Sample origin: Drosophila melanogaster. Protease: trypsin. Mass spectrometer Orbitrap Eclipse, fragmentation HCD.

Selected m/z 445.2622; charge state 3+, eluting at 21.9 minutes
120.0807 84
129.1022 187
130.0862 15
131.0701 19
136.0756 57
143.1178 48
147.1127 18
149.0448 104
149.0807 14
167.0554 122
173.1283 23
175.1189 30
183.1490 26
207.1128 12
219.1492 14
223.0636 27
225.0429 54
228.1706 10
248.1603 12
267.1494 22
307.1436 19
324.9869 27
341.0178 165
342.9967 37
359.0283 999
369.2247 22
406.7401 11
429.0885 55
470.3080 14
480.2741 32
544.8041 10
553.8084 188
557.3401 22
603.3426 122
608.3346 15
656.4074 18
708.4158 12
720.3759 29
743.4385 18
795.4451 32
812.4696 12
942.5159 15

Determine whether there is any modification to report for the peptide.
No, none.

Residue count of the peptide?
Length: 11 residues.

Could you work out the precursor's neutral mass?
M = (m/z − 1.00728) × 3 = 1332.765 Da.

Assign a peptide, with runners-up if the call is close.
KVFFSSIRPPR
Estimated probability: 99%
Competing matches: nothing close

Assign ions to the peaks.
120.0807 (imm(F)), 175.1189 (y1+), 228.1706 (b2+), 369.2247 (y3+), 406.7401 (y7++), 480.2741 (y8++), 544.8041 (y9-H2O++), 553.8084 (y9++), 603.3426 (y10++), 708.4158 (y6-NH3+), 795.4451 (y7-NH3+), 812.4696 (y7+), 942.5159 (y8-NH3+)
Likely interfering peptide: FSVSPVVR (2+, m/z 445.76): 470.3080 (y4+), 557.3401 (y5+), 656.4074 (y6+), 743.4385 (y7+)